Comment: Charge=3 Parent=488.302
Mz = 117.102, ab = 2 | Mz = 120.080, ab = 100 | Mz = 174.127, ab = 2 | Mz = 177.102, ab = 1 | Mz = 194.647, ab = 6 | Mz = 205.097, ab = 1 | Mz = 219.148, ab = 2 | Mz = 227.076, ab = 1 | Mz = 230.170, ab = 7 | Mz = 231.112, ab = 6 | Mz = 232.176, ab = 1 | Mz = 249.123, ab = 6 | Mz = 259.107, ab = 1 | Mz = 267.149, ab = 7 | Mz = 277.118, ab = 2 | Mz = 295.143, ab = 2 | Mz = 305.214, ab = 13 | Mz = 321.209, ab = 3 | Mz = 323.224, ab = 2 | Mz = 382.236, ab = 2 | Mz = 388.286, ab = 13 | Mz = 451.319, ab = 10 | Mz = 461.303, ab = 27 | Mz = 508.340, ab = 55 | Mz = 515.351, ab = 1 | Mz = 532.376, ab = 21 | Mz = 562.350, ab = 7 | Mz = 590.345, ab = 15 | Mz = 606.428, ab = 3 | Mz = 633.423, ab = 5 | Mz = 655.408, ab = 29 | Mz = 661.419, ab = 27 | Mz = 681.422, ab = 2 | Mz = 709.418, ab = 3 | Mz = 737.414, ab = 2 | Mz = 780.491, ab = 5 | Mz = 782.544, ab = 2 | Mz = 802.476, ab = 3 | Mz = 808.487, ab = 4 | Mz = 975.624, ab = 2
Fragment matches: 451.319 y1 +K[TMTpro], 508.340 y2 +G, 655.408 y3 +F, 802.476 y4 +F, 532.376 b2 +VK[TMTpro], 661.419 b3 +E, 808.487 b4 +F, 515.351 b2-NH3, 633.423 a3, 780.491 a4, 177.102 int(FG-CO), 205.097 int(FG), 249.123 int(EF-CO), 259.107 int(EF-H2O), 267.149 int(FF-CO), 277.118 int(EF), 295.143 int(FF), 562.350 int(K[TMTpro]E), 709.418 int(K[TMTpro]EF), 120.080 imm. F, 305.214 whole tag
Leading candidate: VK[TMTpro]EFFGK[TMTpro]
ID confidence: confident
Alternatives: none found
Chemical formula: C58[13C]14H113N11[15N]4O16 | Calculated mass: 1461.8841 Da | Matched intensity: 75% | Cleavages seen: 5 of 6 | Observed mass: 1461.884 Da | Stretches of unproven order: V1-K2

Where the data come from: Protein digestion was performed with trypsin. MS/MS acquired on Orbitrap Exploris 480. Where isotope peaks gave a fragment's charge, it was converted to its singly charged m/z.